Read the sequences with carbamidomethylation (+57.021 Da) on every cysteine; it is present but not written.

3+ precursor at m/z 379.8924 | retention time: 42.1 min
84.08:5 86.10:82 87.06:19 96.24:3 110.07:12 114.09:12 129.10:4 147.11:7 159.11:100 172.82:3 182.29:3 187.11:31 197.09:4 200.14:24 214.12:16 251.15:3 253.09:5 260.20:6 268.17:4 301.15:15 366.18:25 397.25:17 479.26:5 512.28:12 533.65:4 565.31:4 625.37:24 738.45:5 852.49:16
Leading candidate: VSVNILDHIK 0.99
PTMs: none
Theoretical neutral mass: 1136.6554 Da
Precursor mass error: +0.0 ppm
Cleavages seen: 8 of 9
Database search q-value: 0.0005
Measured neutral mass: 1136.655 Da
Matched peaks: 159.11 a2+; 86.10 imm(L/I); 187.11 b2+; 366.18 internal LDH; 625.37 y5+; 87.06 imm(N); 397.25 y3+; 852.49 y7+; 214.12 internal VN; 301.15 internal SVN; 110.07 imm(H); 512.28 y4+; 147.11 y1+; 260.20 y2+; 253.09 internal DH; 738.45 y6+; 84.08 imm(K-NH3); 479.26 internal ILDH; 268.17 b3-H2O+; 129.10 y1-H2O+; 251.15 internal HI

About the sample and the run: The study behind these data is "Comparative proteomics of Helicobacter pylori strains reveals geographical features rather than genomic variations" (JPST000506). Experimental condition: organism: Helicobacter pylori. The protein sample was treated with trypsin for digestion.